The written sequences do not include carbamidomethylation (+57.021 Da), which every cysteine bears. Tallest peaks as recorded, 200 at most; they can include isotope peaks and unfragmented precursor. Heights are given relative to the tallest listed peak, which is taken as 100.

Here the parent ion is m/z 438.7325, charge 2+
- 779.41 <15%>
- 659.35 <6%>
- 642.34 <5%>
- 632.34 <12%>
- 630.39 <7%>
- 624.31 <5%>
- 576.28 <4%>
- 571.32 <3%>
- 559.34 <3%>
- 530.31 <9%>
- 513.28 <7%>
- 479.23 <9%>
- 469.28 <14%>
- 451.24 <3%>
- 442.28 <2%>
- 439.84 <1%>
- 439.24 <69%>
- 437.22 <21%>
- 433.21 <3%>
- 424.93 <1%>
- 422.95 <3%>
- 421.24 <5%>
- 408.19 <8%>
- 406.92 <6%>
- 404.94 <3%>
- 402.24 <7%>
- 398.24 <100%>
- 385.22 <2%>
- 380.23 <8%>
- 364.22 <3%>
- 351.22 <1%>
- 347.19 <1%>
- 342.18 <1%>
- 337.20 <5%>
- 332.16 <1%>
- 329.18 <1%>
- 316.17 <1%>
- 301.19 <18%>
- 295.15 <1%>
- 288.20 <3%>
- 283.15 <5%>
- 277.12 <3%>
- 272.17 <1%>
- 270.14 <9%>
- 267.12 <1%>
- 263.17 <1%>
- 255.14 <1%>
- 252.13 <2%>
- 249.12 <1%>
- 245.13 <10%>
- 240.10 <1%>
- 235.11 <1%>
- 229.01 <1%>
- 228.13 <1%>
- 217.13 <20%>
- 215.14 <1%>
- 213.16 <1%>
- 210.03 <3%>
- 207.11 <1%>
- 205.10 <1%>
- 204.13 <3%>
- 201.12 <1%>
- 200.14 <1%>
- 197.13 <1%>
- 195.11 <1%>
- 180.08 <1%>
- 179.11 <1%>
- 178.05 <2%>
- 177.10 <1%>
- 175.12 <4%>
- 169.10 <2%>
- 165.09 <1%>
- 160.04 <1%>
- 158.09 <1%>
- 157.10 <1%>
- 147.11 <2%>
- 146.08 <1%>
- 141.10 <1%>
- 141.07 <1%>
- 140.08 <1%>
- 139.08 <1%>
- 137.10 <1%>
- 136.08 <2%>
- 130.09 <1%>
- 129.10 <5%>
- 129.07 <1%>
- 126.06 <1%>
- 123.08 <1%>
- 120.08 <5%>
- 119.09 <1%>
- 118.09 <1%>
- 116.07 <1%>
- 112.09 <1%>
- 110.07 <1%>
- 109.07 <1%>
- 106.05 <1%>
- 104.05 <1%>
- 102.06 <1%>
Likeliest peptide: PFYAPPGK
Reliability: 99%
PTMs: none
Molecular formula: C44H61N9O10
Error: -4.2 ppm
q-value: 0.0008
Protein's organism: Chlamydomonas reinhardtii
Order not shown by the fragments: none
Peak identities:
  147.11 y(1)
  204.13 y(2)
  301.19 y(3)
  398.24 y(4)
  469.28 y(5)
  632.34 y(6)
  779.41 y(7)
  245.13 b(2)
  408.19 b(3)
  479.23 b(4)
  576.28 b(5)
  129.10 y(1)-H2O
  130.09 y(1)-NH3
  380.23 y(4)-H2O
  217.13 a(2)
  141.10 int(AP-CO)
  169.10 int(AP)
  195.11 int(PP)
  207.11 int(YA-CO)
  235.11 int(YA)
  252.13 int(PPG)
  332.16 int(YAP)
  120.08 imm. F
  136.08 imm. Y

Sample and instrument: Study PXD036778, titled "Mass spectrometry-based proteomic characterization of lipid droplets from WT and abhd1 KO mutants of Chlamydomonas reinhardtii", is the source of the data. The sample derives from Chlamydomonas reinhardtii. Conditions of this sample: material: isolated lipid droplets; treatment: nitrogen starvation; genotype: abhd1-1 knockout. Protein digestion was performed with trypsin. Data acquired on Q Exactive HF.